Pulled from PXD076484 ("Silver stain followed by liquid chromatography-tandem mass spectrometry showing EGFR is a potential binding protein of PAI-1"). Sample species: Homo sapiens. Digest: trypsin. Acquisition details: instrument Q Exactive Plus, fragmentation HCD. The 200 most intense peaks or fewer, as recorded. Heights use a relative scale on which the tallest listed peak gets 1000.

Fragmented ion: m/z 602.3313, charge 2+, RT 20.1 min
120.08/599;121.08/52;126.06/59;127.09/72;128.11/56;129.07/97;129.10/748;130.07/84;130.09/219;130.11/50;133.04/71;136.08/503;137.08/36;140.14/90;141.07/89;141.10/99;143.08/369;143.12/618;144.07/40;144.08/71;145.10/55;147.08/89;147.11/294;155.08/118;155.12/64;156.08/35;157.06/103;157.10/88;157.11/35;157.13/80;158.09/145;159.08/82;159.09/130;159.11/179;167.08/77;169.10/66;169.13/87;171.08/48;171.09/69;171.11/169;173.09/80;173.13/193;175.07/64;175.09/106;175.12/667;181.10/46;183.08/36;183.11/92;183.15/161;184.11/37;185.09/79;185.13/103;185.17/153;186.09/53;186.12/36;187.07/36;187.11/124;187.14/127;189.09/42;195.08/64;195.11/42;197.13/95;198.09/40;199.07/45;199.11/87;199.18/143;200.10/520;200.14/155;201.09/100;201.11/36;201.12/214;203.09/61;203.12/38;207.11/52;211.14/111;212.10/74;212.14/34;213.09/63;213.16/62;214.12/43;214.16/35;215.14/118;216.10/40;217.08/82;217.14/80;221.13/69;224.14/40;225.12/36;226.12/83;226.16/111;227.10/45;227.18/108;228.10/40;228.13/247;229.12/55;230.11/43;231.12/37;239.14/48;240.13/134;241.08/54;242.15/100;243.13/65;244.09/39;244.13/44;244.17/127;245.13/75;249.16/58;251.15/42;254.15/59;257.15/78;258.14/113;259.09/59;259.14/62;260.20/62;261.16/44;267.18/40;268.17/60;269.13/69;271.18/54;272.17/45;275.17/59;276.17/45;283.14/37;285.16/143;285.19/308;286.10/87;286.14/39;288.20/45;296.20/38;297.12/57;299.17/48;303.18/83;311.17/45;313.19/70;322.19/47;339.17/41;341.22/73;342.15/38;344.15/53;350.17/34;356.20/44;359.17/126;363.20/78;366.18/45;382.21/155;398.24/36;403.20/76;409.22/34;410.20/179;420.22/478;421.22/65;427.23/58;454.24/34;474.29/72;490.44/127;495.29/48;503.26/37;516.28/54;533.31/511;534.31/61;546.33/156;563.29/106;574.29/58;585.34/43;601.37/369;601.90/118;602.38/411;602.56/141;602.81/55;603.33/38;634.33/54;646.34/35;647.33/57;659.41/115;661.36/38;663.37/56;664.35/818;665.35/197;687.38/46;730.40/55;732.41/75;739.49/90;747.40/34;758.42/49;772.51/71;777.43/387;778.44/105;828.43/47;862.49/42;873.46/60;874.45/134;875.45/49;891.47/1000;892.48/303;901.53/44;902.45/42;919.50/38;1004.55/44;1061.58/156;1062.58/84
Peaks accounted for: {"175.12": "y(1) +R", "276.17": "y(2) +T", "363.20": "y(3) +S", "420.22": "y(4) +G", "533.31": "y(5) +I", "664.35": "y(6) +M", "777.43": "y(7) +L", "891.47": "y(8) +N", "1004.55": "y(9) +I", "1061.58": "y(10) +G", "143.08": "b(2) +AA", "200.10": "b(3) +G", "313.19": "b(4) +I", "427.23": "b(5) +N", "157.11": "y(1)-H2O", "158.09": "y(1)-NH3", "259.14": "y(2)-NH3", "403.20": "y(4)-NH3", "516.28": "y(5)-NH3", "646.34": "y(6)-H2O", "873.46": "y(8)-H2O", "874.45": "y(8)-NH3", "409.22": "b(5)-H2O", "410.20": "b(5)-NH3", "285.19": "a(4)", "240.13": "int(IGS-H2O)", "242.15": "int(AGI)", "258.14": "int(IGS)", "285.16": "int(GIN)", "341.22": "int(INL)", "356.20": "int(AGIN)", "359.17": "int(NLM)", "398.24": "int(GINL)", "201.11": "b(3) 13C", "421.22": "y(4) 13C", "534.31": "y(5) 13C", "665.35": "y(6) 13C", "778.44": "y(7) 13C", "875.45": "y(8)-NH3 13C", "892.48": "y(8) 13C", "1062.58": "y(10) 13C"}
Sequence: AAGINLMIGSTR (very strong)
Modifications: none
Molecular formula: C50H90N16O16S
Theoretical neutral mass: 1202.6441 Da
Matched intensity: 35%
Bonds covered: 10 of 11
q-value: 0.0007
From protein: ATP-dependent RNA helicase A (DHX9, Q08211)
Organism: Homo sapiens
Precursor neutral mass: 1202.648 Da